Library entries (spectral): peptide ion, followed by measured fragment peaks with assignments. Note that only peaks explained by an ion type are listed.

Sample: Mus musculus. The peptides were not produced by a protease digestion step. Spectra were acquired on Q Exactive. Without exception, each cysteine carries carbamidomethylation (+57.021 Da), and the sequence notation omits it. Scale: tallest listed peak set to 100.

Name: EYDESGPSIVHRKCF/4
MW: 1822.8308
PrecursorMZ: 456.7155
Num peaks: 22
102.0552 14 a1
110.0714 18 immonium H
120.0806 60 immonium F
136.0752 40 immonium Y
166.0857 17 y1
173.1279 16 int. SI-28
185.0915 6 int. PS
201.1228 9 int. SI
217.0815 8 int. ES
245.0759 11 int. DE
275.1017 8 b2-18
390.1292 8 b3-18
610.3129 7 y4
747.3693 33 y5
846.4399 37 y6
959.5166 16 y7
1125.5968 7 y9-18
1143.6041 100 y9
1182.6108 7 y10-18
1200.6249 26 y10
1269.6390 8 y11-18
1287.6552 23 y11
Match probability: 99%